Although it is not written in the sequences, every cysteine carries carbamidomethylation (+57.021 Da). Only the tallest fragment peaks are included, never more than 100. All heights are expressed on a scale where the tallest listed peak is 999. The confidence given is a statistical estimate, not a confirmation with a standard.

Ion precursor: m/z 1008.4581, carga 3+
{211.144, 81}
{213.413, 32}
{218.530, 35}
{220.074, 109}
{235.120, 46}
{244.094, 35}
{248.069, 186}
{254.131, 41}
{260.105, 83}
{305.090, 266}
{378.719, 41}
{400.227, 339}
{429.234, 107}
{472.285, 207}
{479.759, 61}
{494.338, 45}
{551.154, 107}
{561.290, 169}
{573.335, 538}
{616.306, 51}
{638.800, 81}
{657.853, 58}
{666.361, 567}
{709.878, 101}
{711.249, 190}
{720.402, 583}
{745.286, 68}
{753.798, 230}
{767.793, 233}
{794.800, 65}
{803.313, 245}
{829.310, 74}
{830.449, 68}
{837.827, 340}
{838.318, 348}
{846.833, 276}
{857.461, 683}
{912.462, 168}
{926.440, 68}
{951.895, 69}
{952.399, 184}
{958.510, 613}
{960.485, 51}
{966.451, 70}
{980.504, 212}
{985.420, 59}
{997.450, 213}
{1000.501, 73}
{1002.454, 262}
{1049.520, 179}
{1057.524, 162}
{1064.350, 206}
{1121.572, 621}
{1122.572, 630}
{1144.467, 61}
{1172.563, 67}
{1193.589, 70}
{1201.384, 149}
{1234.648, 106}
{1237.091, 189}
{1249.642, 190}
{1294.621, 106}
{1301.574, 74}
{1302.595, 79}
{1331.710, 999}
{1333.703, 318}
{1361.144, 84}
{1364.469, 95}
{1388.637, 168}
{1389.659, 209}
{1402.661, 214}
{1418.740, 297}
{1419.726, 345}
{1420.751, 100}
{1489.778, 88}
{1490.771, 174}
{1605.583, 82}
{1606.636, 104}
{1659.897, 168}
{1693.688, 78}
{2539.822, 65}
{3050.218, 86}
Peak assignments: y4 (472.285), y5 (573.335), y6 (720.402), y7 (857.461), y7^2+ (429.234), y8 (958.510), y8^2+ (479.759), y9 (1121.572), y9^2+ (561.290), y10 (1234.648), y11 (1331.710), y11^2+ (666.361), y12 (1418.740), y12^2+ (709.878), y13 (1489.778), y15 (1659.897), y15^2+ (830.449), y17^2+ (980.504), y19^2+ (1122.572), y21^2+ (1237.091), y22^2+ (1294.621), y24^2+ (1388.637), b2 (248.069), b3 (305.090), b5 (551.154), b9 (1064.350), b11 (1364.469), b12^2+ (711.249), b13^2+ (767.793), b14^2+ (803.313), b15^2+ (846.833), b17^2+ (951.895), y11-NH3^2+ (657.853), b14-NH3^2+ (794.800), b15-H2O^2+ (837.827), b15-NH3^2+ (838.318), a2 (220.074), precursor-H2O^3+ (1002.454), internal-PI (211.144)
ID: CSGMDNDFHHYGLASPIYTHFTSPIR
Reliability: secure
Other contenders: n/a
Chemical formula: C134H191N37O40S2
Calculated monoisotopic mass: 3022.3490 Da
Protein match: Exosome complex exonuclease RRP44 (DIS3, Q9Y2L1)
Species: Homo sapiens
Neutral mass: 3022.352 Da

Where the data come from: The material is from Homo sapiens. Nuclear extracts pulled down with allele-specific DNA baits, dimethyl labelled or label-free, digested; nanoLC-MS/MS on Q Exactive. Nuclear proteome by FASP and strong anion exchange fractionation, 4 h gradient. Spectra were acquired by HCD fragmentation.